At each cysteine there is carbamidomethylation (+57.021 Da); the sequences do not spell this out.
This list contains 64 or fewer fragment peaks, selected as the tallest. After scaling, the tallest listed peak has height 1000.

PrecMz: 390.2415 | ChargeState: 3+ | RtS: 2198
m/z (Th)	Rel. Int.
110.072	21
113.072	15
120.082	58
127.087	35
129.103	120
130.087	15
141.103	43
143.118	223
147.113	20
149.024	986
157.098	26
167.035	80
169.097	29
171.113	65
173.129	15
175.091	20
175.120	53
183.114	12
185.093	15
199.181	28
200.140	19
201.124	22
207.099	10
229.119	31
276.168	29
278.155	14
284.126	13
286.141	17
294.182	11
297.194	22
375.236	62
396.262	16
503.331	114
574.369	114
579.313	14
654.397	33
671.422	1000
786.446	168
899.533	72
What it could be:
1. VGIIDPAKVTR | 0.99
Modified residues: none | Molecular formula: C52H93N15O15 | Theoretical neutral mass: 1167.6976 Da | Share of listed intensity explained: 63% | Backbone bonds with an ion: 9 of 10 | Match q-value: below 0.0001 | Neutral mass: 1167.703 Da | Residues whose order the peaks leave open: V1-G2
Fragment matches:
mz,ion
129.103,a2
141.103,internal PA-CO
143.118,internal GI-CO
157.098,b2
169.097,internal PA
171.113,internal GI
173.129,internal VT-CO
175.120,y1
183.114,internal VT-H2O
200.140,internal AK
201.124,internal VT
229.119,internal ID
276.168,y2
284.126,internal DPA
297.194,internal PAK
375.236,y3
396.262,internal PAKV
503.331,y4
574.369,y5
654.397,y6-NH3
671.422,y6
786.446,y7
899.533,y8

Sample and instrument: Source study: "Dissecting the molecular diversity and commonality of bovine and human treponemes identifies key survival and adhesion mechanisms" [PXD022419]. Recorded for this sample: material: cell pellet. Enzyme used for proteolysis: trypsin. MS instrument: Q Exactive.